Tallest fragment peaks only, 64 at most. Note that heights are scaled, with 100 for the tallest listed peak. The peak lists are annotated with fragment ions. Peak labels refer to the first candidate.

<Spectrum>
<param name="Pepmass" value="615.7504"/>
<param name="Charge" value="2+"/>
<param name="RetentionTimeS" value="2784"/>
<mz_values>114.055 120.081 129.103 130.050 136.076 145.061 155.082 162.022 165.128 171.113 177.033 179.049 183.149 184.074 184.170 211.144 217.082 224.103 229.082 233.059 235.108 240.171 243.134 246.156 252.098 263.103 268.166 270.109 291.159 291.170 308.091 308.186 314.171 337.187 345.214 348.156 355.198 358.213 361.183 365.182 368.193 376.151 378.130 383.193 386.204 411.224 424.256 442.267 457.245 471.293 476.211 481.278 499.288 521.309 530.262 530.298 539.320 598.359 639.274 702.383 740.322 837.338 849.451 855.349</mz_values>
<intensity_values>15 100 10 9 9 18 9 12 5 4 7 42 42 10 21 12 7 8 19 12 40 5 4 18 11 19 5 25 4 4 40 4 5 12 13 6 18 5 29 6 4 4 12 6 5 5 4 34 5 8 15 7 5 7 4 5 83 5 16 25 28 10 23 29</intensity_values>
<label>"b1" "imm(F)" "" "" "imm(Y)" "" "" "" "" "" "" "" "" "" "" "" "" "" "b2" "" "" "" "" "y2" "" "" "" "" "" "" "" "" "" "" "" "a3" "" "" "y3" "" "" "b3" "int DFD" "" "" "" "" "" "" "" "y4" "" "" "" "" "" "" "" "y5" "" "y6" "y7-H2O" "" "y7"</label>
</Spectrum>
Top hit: (+42.01)-ADFDTYDDRA - 0.99
Modifications: acetylation on the N-terminus; Chemical formula: C52H71N13O22; Theoretical neutral mass: 1229.4837 Da; Intensity explained: 31%; Bonds covered: 8 of 9; Measured neutral mass: 1229.486 Da; Residues whose order the peaks leave open: R9-A10
Further peaks fit a co-eluting peptide: DGPIFYPPPTK, charge 2, m/z 616.32; its peaks: b3 270.109, y3 345.214, b4 383.193, y4 442.267, b5 530.262, y5 539.320, y6 702.383, y7 849.451

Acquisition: The origin of the sample is Mus musculus. Protease digestion: not performed. Note that fragmentation was by HCD.